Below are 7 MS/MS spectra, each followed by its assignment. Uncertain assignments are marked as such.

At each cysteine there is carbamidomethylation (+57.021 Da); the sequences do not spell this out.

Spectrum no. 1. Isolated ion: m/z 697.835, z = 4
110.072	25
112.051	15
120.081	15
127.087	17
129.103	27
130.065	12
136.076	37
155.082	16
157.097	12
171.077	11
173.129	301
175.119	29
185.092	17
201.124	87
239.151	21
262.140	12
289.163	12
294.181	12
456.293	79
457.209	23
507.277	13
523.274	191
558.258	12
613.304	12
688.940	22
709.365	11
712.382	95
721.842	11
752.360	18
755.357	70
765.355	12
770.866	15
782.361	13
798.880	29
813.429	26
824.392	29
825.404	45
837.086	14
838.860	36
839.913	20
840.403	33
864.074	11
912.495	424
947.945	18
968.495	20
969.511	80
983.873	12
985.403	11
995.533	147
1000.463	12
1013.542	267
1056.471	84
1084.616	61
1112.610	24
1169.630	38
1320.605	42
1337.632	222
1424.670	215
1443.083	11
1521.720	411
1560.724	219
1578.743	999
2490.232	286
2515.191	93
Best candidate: SLVRPPFDTVGPSPVRDDYS(ph)PHNR
Confidence: 98%
Peak assignments: 175.119: y1 +R, 289.163: y2 +N, 523.274: y4 +PH, 262.140: y4^2+, 838.860: y14^2+, 201.124: b2 +SL, 456.293: b4 +VR, 912.495: b8, 1013.542: b9 +T, 507.277: b9^2+, 1112.610: b10 +V, 1169.630: b11 +G, 968.495: b18^2+, 755.357: y6-H3PO4, 1337.632: y11-H3PO4, 1424.670: y12-H3PO4, 1521.720: y13-H3PO4, 1578.743: y14-H3PO4, 2490.232: y22-H3PO4, 995.533: b9-H2O, 173.129: a2, 1084.616: a10, 127.087: int. GP-CO, 129.103: int. VG-CO, 155.082: int. GP, 157.097: int. VG, 185.092: int. PS, 457.209: int. PPFD, 558.258: int. PPFDT, 110.072: Imm-H, 120.081: Imm-F, 136.076: Imm-Y

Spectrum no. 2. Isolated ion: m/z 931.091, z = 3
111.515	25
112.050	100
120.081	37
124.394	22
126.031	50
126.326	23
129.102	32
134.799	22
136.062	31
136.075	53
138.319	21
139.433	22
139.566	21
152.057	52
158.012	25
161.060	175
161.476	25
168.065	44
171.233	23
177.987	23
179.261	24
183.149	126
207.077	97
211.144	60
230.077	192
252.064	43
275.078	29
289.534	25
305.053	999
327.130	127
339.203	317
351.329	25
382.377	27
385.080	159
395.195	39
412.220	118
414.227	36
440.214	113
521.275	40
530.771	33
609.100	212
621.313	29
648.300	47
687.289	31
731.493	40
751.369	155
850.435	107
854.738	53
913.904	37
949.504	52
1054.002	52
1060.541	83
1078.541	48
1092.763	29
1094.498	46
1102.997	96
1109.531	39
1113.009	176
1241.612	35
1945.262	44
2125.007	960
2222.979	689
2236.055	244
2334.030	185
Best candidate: DNPIQPSQTSSGS(ph)GLYEVVTEDMKK at M+1
Confidence: 25%
Alternative assignments: DNPIQPSQTSS(ph)GSGLYEVVTEDMKK at M+1 (20%); DNPIQPSQTS(ph)SGSGLYEVVTEDMKK at M+1 (20%); DNPIQPS(ph)QTSSGSGLYEVVTEDMKK at M+1 (10%); something unlisted (25%)
Peak assignments, assuming the first: 521.275: y4, 751.369: y6 +TE, 850.435: y7 +V, 949.504: y8 +V, 1078.541: y9 +E, 1241.612: y10 +Y, 621.313: y10^2+, 2222.979: y20, 230.077: b2 +DN, 327.130: b3 +P, 440.214: b4 +I, 129.102: y1-H2O, 1060.541: y9-H2O, 530.771: y9-H2O^2+, 2125.007: y20-H3PO4, 1102.997: y20-H2O^2+, 2334.030: y21-NH3, 648.300: b6-NH3, 412.220: a4, 183.149: int. PI-CO, 211.144: int. PI, 339.203: int. PIQ, 136.075: Imm-Y

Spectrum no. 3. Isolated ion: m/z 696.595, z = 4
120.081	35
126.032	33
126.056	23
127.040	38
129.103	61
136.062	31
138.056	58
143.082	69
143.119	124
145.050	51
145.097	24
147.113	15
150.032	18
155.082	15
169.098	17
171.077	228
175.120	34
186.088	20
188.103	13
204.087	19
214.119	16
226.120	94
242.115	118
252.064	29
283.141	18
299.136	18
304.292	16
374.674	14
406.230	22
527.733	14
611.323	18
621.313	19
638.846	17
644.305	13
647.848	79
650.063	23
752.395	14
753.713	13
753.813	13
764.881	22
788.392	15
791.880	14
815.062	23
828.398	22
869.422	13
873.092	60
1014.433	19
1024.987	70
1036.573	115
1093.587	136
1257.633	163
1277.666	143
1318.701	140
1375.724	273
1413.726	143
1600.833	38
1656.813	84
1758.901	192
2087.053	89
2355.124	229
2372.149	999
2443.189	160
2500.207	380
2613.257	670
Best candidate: GLP(ox)GAP(ox)GDRGDTGPQGPQGPQGPVGRP(ox)GR
Confidence: 65%
Alternative assignments: something unlisted (35%)
Peak assignments: 175.120: y1 +R, 406.230: y8^2+, 1036.573: y10 +PQ, 1093.587: y11 +G, 611.323: y12^2+ +Q, 1318.701: y13 +P, 1375.724: y14 +G, 752.395: y15^2+ +Q, 1600.833: y16 +P, 1758.901: y18 +TG, 2087.053: y21 +RGD, 753.713: y23^3+ +GD, 2372.149: y24 +P(ox), 2443.189: y25 +A, 815.062: y25^3+, 2500.207: y26 +G, 2613.257: y27 +P(ox), 2355.124: y24-NH3, 143.119: a2, 143.082: int. P(ox)G-CO, 155.082: int. GP, 171.077: int. P(ox)G, 186.088: int. QG, 226.120: int. PQ, 242.115: int. P(ox)GA, 283.141: int. GPQ, 299.136: int. GAP(ox)G

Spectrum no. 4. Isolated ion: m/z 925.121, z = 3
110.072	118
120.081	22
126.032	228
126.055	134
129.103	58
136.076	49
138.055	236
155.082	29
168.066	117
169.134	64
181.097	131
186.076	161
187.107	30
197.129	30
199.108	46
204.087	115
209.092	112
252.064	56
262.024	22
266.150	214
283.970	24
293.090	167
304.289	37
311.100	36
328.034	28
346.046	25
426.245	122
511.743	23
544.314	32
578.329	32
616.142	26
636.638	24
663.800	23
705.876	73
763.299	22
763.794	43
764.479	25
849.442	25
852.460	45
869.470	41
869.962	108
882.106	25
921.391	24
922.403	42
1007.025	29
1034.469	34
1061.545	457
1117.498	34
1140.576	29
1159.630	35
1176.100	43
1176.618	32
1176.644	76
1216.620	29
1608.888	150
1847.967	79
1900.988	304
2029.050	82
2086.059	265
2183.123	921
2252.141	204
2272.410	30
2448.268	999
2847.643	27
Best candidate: EPPVS(ph)PGQYEVVSFPARPISEGPPR at M+1
Confidence: 99%
Peak assignments: 426.245: y4, 852.460: y8, 1176.644: y11 +PAR, 705.876: y13^2+ +SF, 1608.888: y15 +VV, 869.470: y16^2+ +E, 1900.988: y17 +Y, 2029.050: y18 +Q, 2086.059: y19 +G, 2183.123: y20 +P, 1159.630: y11-NH3, 2252.141: y21-H3PO4, 1176.100: y22-H3PO4^2+, 2448.268: y23-H3PO4, 209.092: b2-H2O, 199.108: a2, 155.082: int. PG, 169.134: int. PV-CO, 187.107: int. VS, 197.129: int. PV, 120.081: Imm-F, 136.076: Imm-Y

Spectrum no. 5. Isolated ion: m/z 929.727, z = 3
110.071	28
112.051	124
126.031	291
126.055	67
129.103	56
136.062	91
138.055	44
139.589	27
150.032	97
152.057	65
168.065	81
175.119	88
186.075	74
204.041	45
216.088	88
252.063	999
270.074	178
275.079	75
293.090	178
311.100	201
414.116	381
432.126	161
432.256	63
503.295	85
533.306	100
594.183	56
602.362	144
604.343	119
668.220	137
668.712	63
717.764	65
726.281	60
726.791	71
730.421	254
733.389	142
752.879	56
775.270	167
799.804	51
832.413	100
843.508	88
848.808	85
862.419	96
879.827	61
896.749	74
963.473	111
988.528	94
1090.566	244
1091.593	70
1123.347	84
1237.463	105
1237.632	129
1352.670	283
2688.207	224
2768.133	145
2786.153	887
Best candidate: KESDDEHDS(ph)PDVDFCSLQVNTLR at M+1
Confidence: 65%
Alternative assignments: KES(ph)DDEHDSPDVDFCSLQVNTLR at M+1 (35%)
Peak assignments, assuming the first: 175.119: y1 +R, 503.295: y4 +NTL, 602.362: y5 +V, 730.421: y6 +Q, 843.508: y7 +L, 1090.566: y9 +CS, 1237.632: y10 +F, 1352.670: y11 +D, 832.413: y14^2+ +PDV, 1123.347: b9, 668.220: b11^2+ +PD, 717.764: b12^2+ +V, 775.270: b13^2+ +D, 848.808: b14^2+ +F, 1237.463: b11-H3PO4, 726.281: b13-H3PO4^2+, 799.804: b14-H3PO4^2+, 879.827: b15-H3PO4^2+, 896.749: precursor-H3PO4^3+, 2786.153: precursor, 110.071: Imm-H

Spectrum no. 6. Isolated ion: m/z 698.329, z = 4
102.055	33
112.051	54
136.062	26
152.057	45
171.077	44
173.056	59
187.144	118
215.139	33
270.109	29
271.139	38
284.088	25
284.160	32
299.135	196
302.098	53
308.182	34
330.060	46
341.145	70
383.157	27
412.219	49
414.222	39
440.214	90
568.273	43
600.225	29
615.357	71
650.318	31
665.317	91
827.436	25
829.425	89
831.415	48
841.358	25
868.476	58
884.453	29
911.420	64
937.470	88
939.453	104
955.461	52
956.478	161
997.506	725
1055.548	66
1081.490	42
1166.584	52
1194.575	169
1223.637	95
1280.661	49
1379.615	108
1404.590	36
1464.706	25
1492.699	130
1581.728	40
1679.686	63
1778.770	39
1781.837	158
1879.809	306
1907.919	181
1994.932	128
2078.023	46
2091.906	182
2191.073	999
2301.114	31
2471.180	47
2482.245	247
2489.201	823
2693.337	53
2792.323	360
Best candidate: DGEP(ox)GQP(ox)GLP(ox)GRDGEP(ox)GLP(ox)GPDGPTGKR
Confidence: 40%
Alternative assignments: something unlisted (60%)
Peak assignments: 615.357: y6, 308.182: y6^2+, 827.436: y8 +PD, 414.222: y8^2+, 884.453: y9 +G, 997.506: y10 +P(ox), 1280.661: y13 +P(ox)GL, 1907.919: y19, 2078.023: y21 +GL, 2191.073: y22 +P(ox), 2489.201: y25 +P(ox)GQ, 173.056: b2 +DG, 302.098: b3 +E, 600.225: b6 +P(ox)GQ, 2301.114: y23-H2O, 2471.180: y25-H2O, 284.088: b3-H2O, 171.077: int. P(ox)G, 270.109: int. GPD, 284.160: int. P(ox)GL, 299.135: int. P(ox)GQ, 383.157: int. P(ox)GPD, 412.219: int. QP(ox)GL, 102.055: Imm-E

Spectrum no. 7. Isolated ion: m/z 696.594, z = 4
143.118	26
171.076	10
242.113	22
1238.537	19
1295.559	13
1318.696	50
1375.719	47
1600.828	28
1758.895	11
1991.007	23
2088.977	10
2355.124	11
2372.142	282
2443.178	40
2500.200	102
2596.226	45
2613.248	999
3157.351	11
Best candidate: GLP(ox)GAP(ox)GDRGDTGPQGPQGPQGPVGRP(ox)GR
Confidence: 35%
Alternative assignments: something unlisted (65%)
Peak assignments: 1318.696: y13, 1375.719: y14 +G, 1600.828: y16 +PQ, 1758.895: y18 +TG, 2372.142: y24, 2443.178: y25 +A, 2500.200: y26 +G, 2613.248: y27 +P(ox), 2355.124: y24-NH3, 2596.226: y27-NH3, 143.118: a2, 171.076: int. P(ox)G, 242.113: int. P(ox)GA

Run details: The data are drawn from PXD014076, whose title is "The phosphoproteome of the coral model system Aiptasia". Taxon: Exaiptasia diaphana. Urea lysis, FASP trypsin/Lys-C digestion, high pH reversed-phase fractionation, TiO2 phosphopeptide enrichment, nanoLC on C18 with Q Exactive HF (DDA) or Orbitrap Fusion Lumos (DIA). The peptides result from digestion with trypsin. The peak lists were processed by MaxQuant, which moves fragments of known charge to their 1+ m/z.